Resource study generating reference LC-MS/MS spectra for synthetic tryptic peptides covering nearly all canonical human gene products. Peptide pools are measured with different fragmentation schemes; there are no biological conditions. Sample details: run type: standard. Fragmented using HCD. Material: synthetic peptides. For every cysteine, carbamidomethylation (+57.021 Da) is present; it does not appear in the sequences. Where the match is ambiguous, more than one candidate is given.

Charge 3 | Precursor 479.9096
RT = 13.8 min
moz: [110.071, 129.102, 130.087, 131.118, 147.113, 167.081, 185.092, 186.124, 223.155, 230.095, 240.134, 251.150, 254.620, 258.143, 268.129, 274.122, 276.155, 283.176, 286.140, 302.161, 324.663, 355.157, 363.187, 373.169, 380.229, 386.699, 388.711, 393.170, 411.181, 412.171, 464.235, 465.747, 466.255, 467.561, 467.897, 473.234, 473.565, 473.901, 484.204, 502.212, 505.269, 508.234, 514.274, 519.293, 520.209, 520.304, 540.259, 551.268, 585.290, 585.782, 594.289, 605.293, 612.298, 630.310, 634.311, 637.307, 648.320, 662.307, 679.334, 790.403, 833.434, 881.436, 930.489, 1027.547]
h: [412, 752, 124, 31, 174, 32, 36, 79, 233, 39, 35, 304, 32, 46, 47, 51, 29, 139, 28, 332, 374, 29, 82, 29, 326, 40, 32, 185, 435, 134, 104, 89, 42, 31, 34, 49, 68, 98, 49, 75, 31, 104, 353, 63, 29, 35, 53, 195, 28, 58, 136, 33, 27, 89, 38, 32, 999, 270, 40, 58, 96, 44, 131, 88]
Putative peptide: HLCPPGKPSTSEK, probability 99%
Formula: C61H100N18O20S
Matched intensity: 84%
Observed mass: 1436.707 Da
Annotated peaks:
imm H 110.071
y1-H2O 129.102
y1-NH3 130.087
y1 147.113
internal-PS-H2O 167.081
internal-PS 185.092
internal-GK 186.124
a2 223.155
b2 251.150
b4^2 254.620
y2-H2O 258.143
internal-PST-H2O 268.129
internal-LC 274.122
y2 276.155
internal-PGK 283.176
internal-PST 286.140
y6^2 324.663
y3 363.187
internal-PSTS 373.169
internal-PPGK 380.229
b7-H2O^2 386.699
y7^2 388.711
b3-H2O 393.170
b3 411.181
y4 464.235
y9^2 465.747
internal-PSTSE 502.212
y10-H2O^2 505.269
b4 508.234
y10^2 514.274
y5 551.268
y11-H2O^2 585.290
y11-NH3^2 585.782
y11^2 594.289
y6-H2O 630.310
a6 634.311
b12-H2O^2 637.307
y6 648.320
b6 662.307
b7 790.403
y8 833.434
y9 930.489
y10 1027.547